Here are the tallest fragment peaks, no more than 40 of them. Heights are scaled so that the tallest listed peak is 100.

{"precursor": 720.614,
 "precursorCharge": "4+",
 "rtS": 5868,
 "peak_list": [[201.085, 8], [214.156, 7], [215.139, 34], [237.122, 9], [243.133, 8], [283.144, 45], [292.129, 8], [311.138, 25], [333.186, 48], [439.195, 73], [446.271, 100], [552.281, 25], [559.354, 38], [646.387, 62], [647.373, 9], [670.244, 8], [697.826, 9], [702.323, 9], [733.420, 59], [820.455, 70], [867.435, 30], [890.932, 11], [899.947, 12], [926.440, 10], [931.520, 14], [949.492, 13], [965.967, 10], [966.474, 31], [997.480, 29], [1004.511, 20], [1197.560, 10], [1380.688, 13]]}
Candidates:
#1 FYQIPGTHRPSSAISSSNESSSLLSAR	0.90
Modified residues: none; Formula: C123H195N37O43; Calculated monoisotopic mass: 2878.4209 Da; Share of listed intensity explained: 70%; Bonds covered: 10 of 26; From protein: Vacuolar cation-chloride cotransporter 1 (VHC1, P38329); Neutral mass: 2878.427 Da; Stretches of unproven order: F1-Y2, P5-N18, S25-R27
Fragment assignments:
- a2, 283.144
- internal YQ, 292.129
- b2, 311.138
- y3, 333.186
- b3, 439.195
- y4, 446.271
- b4, 552.281
- y5, 559.354
- y6, 646.387
- y7, 733.420
- y8, 820.455
- b17-H2O 2+, 899.947
- b8-H2O, 926.440
- y9, 949.492
- b18 2+, 965.967

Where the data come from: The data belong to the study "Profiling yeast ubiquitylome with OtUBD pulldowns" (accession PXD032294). Sample from Saccharomyces cerevisiae. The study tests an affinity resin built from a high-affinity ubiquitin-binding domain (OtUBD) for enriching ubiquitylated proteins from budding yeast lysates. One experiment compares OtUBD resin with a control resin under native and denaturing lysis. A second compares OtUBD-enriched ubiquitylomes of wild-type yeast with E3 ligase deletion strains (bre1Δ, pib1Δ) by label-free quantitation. The sample: material: whole cell lysate, affinity pulldown eluate; medium: YPD; time: mid-exponential phase. Digestion enzyme: trypsin. For these measurements the instrument was Q Exactive.